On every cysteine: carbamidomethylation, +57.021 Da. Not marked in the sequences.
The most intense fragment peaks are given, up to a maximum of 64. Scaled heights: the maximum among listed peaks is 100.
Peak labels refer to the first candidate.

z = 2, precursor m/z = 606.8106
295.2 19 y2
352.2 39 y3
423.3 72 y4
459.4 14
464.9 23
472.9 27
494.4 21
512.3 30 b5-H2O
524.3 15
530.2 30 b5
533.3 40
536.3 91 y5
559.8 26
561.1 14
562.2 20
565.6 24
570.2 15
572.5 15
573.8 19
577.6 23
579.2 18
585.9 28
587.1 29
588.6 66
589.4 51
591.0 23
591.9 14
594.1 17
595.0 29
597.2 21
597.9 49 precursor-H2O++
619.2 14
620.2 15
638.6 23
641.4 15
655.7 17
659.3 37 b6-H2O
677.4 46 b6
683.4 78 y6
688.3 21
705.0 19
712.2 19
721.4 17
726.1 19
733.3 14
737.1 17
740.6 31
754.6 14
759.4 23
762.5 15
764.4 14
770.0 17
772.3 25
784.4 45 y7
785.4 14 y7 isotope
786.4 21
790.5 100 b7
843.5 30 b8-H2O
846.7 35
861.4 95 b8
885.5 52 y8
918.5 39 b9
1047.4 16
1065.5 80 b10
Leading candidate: EVVTTFLAGFE - confident
PTMs: none
Molecular formula: C57H85N11O18
Explained intensity: 48%
Order taken from the database: E1-V3

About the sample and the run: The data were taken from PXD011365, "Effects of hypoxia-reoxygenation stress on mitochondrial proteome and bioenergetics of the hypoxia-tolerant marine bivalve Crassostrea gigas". Origin (species): Magallana gigas. Sample details: material: gill mitochondria; extract: phosphoprotein-enriched mitochondrial proteins. The sample was digested using trypsin. Fragment tolerance: 0.5 m/z.